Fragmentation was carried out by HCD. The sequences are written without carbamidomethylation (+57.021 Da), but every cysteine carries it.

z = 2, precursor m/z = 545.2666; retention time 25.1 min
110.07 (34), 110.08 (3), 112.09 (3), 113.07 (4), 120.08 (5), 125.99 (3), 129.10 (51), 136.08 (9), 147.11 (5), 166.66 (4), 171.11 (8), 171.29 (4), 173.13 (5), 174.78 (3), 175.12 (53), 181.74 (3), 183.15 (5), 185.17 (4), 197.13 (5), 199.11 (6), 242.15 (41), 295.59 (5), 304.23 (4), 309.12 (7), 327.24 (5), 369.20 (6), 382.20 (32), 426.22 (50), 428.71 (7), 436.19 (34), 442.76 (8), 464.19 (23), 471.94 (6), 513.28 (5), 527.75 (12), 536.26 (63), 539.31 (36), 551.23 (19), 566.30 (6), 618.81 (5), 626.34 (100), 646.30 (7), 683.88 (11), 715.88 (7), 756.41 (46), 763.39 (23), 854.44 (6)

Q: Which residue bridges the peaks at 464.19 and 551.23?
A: It works out to 87.04, which fits serine (S) (residue mass 87.03).

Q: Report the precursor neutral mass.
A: Multiplying (m/z − 1.00728) by 2 gives a neutral mass of 1088.519 Da.

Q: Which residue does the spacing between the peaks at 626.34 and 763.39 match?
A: The spacing of 137.05 matches histidine (H), whose residue mass is 137.06.

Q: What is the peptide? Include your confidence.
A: (pyro)-QSQHSLGGHR (confidence 99%)

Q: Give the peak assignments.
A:
  110.07 immonium H
  112.09 immonium R-NH3
  171.11 int. LG
  175.12 y1
  309.12 b3-H2O
  369.20 y3
  382.20 y7++
  426.22 y4
  436.19 a4
  464.19 b4
  536.26 parent-H2O++
  539.31 y5
  551.23 b5
  626.34 y6
  646.30 b6-H2O
  763.39 y7

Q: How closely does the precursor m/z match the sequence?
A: The computed m/z is 545.2629; the error is therefore +6.9 ppm.

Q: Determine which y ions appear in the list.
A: y1, y3, y4, y5, y6 and y7.